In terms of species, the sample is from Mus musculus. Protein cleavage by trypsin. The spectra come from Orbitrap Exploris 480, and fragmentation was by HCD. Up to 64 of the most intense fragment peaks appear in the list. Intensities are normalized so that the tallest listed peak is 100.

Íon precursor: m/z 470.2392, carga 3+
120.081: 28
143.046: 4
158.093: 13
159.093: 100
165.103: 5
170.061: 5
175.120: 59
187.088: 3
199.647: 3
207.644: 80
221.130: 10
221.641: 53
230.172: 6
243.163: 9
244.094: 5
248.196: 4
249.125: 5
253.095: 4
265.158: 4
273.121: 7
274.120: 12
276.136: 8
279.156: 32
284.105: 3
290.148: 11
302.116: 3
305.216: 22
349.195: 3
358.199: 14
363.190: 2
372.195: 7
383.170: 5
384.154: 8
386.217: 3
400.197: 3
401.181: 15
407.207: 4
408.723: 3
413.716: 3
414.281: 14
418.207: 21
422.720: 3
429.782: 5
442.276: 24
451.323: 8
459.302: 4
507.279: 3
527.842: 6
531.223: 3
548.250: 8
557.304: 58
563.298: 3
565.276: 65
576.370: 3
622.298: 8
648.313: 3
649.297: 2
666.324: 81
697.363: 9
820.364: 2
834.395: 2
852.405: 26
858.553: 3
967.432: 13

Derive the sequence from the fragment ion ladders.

Charge 3+ and m/z 470.2392 put the neutral mass of the precursor at 1407.696 Da.

y fragments, read from the C-terminus, starting with one water and one proton (19.018):
y1 175.120: +156.102 = R
y2 290.148: +115.028 = D
y3 418.207: +128.059 = Q
y4 565.276: +147.069 = F
y5 666.324: +101.048 = T
y6 852.405: +186.081 = W
y7 967.432: +115.027 = D
Delta mass, final y ion to intact peptide (MH+): 441.27 = H with the terminal +304.21

b series from the N-terminal end, starting value H+ (1.007):
b1 442.276: +441.269 = H with the terminal +304.21
b2 557.304: +115.028 = D

Calculated mass 1407.686 Da; matched peptide [+304.2071]-HDWTFQDR.

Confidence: 0.99
Labelled peaks: imm F (120.081), y1-NH3 (158.093), imm W (159.093), y1 (175.120), int(TF-CO) (221.130), b1^2+ (221.641), int(QD) (244.094), int(TF) (249.125), y2-NH3 (273.121), int(DW-CO) (274.120), int(FQ) (276.136), b2^2+ (279.156), y2 (290.148), int(DW) (302.116), tag ion (305.216), b3-H2O^2+ (363.190), b3^2+ (372.195), y3-H2O (400.197), y3-NH3 (401.181), b4-H2O^2+ (413.716), a1 (414.281), y3 (418.207), b4^2+ (422.720), b1 (442.276), y4-NH3 (548.250), b2 (557.304), y4 (565.276), y5-H2O (648.313), y5-NH3 (649.297), y5 (666.324), y6-H2O (834.395), y6 (852.405), y7 (967.432)